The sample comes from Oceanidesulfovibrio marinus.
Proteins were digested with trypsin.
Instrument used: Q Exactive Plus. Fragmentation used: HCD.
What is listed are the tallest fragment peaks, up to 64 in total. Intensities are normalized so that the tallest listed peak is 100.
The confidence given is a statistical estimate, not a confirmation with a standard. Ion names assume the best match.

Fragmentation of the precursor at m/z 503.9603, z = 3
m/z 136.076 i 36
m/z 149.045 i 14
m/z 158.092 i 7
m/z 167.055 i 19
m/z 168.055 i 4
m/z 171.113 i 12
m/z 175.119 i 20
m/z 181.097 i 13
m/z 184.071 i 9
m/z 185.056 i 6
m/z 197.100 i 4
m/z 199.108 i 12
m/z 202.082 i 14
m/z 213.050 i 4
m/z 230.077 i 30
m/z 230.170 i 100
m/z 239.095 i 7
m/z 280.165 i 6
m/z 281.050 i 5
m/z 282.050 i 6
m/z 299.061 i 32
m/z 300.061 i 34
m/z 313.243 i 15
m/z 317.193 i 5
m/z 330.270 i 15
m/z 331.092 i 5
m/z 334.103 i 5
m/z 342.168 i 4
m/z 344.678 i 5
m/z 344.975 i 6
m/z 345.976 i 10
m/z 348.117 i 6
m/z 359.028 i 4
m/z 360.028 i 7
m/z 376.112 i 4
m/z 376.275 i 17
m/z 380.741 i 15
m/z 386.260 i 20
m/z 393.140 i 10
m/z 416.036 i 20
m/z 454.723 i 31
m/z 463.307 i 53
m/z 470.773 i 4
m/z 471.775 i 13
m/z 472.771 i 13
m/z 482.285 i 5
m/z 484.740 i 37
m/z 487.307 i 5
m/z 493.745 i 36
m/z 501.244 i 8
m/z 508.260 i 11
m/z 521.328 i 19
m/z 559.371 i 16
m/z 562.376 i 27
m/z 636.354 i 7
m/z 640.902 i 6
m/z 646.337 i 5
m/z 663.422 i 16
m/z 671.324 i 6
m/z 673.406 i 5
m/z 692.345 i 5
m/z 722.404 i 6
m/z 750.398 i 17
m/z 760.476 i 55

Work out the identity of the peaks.
| m/z | ion |
|---|---|
| 376.275 | y1 +K(+229.16) |
| 463.307 | y2 +S |
| 562.376 | y3 +V |
| 663.422 | y4 +T |
| 760.476 | y5 +P |
| 380.741 | y5^2 |
| 559.371 | y6^2 +K(+229.16) |
| 640.902 | y7^2 +Y |
| 230.077 | b2 +ND |
| 393.140 | b3 +Y |
| 750.398 | b4 +K(+229.16) |
| 213.050 | b2-NH3 |
| 376.112 | b3-NH3 |
| 202.082 | a2 |
| 722.404 | a4 |
| 636.354 | int DYK(+229.16) |
| 136.076 | imm. Y |
| 230.170 | tag ion |

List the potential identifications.
NDYK(+229.16)PTVSK(+229.16)
Match confidence: 99%
Competing matches: -

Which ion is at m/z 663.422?
You are looking at y4 at m/z 663.422, which corresponds to the last 4 residues (TVSK), charge 1+.